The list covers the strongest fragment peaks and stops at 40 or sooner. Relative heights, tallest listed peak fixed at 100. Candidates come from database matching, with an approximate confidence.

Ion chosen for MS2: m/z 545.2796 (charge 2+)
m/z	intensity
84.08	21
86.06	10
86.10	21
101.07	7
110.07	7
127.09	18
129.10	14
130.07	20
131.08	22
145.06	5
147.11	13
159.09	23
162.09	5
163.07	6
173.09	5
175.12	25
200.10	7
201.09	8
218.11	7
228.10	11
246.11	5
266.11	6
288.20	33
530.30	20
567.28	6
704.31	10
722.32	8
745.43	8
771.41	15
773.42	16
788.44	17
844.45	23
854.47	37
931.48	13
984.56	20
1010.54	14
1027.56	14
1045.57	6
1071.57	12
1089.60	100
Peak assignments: y8 (844.45) | a1 (131.08) | immonium K-17 (84.08) | y7 (773.42) | y1-18 (129.10) | y1 (147.11) | y9 (931.48) | b2-18 (228.10) | a2 (218.11) | immonium Q (101.07) | b2 (246.11)
Peptide call: (+57.02)-TSAADNVQVK (confidence 35%)

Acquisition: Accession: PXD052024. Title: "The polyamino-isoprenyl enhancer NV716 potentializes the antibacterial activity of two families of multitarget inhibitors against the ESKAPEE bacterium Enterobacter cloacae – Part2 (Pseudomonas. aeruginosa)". The material is from Pseudomonas aeruginosa BWHPSA046. Protein digestion was performed with trypsin. Run on Q Exactive Plus. Fragment peaks have been charge-reduced to 1+ wherever their charge could be determined.